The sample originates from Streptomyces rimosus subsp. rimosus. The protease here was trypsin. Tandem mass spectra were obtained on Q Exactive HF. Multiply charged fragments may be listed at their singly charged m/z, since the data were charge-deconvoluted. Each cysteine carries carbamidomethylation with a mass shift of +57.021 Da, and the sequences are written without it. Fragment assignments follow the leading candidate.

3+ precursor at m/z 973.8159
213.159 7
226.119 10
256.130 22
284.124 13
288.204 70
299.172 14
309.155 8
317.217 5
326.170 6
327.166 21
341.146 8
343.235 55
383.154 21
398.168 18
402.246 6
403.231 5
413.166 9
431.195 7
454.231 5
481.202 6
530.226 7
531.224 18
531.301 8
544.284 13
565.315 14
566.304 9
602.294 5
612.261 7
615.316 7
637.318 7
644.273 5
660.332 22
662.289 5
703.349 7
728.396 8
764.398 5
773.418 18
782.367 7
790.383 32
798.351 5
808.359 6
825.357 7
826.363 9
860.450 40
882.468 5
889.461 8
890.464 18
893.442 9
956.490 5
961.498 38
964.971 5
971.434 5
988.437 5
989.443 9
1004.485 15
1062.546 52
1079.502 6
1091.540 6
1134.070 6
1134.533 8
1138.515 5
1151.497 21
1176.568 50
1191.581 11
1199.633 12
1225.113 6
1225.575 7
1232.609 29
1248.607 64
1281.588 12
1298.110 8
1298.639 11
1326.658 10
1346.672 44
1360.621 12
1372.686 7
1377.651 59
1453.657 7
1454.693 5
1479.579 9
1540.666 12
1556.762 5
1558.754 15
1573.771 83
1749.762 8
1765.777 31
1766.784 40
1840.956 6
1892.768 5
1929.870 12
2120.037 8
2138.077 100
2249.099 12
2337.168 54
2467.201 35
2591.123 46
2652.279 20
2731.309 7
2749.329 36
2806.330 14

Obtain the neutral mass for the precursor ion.
By the relation M = (m/z − 1.00728) × 3, M is 2918.426 Da.

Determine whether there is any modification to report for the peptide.
Negative.

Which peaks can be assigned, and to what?
226.119  internal QP
284.124  internal PGE
326.170  internal PVE
341.146  internal GPGE
402.246  y3
413.166  internal PGEE
454.231  b5
612.261  internal PGEEAQ
637.318  internal PVDPVE
660.332  y5
773.418  y6
782.367  b8
860.450  y7
961.498  y8
1062.546  y9
1191.581  y10
1248.607  y11
1346.672  b13
1360.621  y12-NH3
1377.651  y12
1573.771  y14
2138.077  y19
2249.099  y20-NH3
2337.168  y21
2652.279  y24
2731.309  y25-H2O
2749.329  y25
2806.330  y26

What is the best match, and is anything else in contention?
LGPGEEAQPRPVDPVEGETTSLEEQVR (99%)